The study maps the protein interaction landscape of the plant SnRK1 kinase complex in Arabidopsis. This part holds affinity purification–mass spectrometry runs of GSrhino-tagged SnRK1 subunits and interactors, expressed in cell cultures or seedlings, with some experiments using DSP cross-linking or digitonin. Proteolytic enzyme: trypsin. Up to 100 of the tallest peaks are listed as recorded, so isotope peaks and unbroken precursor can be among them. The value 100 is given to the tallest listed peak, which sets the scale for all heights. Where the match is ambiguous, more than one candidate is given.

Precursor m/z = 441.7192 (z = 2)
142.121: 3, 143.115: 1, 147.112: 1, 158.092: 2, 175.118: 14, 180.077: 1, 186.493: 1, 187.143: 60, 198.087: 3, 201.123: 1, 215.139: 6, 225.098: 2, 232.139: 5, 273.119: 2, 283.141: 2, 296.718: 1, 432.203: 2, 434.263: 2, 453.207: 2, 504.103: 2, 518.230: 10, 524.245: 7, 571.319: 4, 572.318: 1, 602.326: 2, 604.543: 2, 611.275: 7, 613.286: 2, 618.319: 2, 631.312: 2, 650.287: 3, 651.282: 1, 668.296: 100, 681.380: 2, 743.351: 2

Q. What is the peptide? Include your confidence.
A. TIGSAYDR - confident

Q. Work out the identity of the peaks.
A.
- 158.092: y1-NH3
- 175.118: y1
- 187.143: a2
- 215.139: b2
- 273.119: y2-NH3
- 453.207: y3
- 524.245: y4
- 611.275: y5
- 650.287: y6-H2O
- 668.296: y6

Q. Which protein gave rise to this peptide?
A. Nuclear speckle RNA-binding protein A (NSRA, A1A6K6), residues 56 to 63 (shared; other genes: 1).

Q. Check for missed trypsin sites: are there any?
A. None.

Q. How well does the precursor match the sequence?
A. Calc. m/z 441.7194, error -0.5 ppm.

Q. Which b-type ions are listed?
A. b2.